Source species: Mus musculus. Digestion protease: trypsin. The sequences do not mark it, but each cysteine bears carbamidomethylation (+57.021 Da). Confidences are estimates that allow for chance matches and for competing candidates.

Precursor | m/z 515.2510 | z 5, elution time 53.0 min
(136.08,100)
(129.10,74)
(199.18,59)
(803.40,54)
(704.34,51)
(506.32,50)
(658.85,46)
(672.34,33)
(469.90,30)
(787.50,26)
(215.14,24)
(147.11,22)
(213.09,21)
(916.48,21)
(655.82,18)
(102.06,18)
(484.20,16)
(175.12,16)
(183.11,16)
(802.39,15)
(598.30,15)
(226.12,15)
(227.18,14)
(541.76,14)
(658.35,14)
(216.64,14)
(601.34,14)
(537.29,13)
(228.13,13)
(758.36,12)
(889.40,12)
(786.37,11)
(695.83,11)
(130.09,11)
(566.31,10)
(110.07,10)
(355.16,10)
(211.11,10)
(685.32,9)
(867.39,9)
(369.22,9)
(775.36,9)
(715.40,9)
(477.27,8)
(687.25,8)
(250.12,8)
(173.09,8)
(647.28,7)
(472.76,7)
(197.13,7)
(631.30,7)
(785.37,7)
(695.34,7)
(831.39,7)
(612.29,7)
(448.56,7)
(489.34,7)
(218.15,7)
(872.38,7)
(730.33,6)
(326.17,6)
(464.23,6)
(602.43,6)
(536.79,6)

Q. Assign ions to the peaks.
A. 147.11 is y1, 218.15 is y2, 730.33 is y6, 867.39 is y7, 541.76 is y9^2, 598.30 is y10^2, 655.82 is y11^2, 704.34 is y12^2, 469.90 is y12^3, 685.32 is y17^3, 228.13 is b2, 129.10 is y1-H2O, 130.09 is y1-NH3, 566.31 is y10-CH4SO^2, 672.34 is y12-CH4SO^2, 695.34 is y12-H2O^2, 695.83 is y12-NH3^2, 211.11 is b2-NH3, 326.17 is PDL internal, 355.16 is PQE internal, 484.20 is PQEE internal, 102.06 is immonium E, 110.07 is immonium H, 136.08 is immonium Y

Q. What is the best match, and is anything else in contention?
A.
#1 LNYKPQEEYPDLSKHNNHM[Oxidation]AK, near certain, 99%

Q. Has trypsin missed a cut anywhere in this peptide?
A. 1, on the C-terminal side of K14.

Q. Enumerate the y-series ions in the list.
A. y1, y2, y6, y7, y9, y10, y11, y12 and y17.

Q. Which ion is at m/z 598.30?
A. mz=598.30; ion=y10^2; description=the last 10 residues (LSKHNNHMAK), charge 2+